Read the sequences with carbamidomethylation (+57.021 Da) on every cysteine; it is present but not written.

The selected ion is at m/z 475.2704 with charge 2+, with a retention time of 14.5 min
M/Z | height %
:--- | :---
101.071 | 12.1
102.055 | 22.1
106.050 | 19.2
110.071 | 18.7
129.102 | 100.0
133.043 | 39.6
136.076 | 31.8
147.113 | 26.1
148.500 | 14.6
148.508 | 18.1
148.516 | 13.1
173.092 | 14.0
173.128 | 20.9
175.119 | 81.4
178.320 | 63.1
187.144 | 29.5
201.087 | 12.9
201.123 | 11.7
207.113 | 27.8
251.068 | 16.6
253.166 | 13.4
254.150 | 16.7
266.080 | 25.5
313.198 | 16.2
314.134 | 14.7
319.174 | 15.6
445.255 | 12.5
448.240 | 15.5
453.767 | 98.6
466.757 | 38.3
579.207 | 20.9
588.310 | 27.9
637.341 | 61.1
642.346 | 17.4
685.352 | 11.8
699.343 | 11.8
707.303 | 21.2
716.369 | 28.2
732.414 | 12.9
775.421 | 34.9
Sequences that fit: not identified
Measured neutral mass: 948.526 Da

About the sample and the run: The sample: organism: Homo sapiens; method: Orbitrap Fusion Lumos, trypsin digest, EThcD. Proteolytic enzyme: trypsin. The fragments were produced by HCD.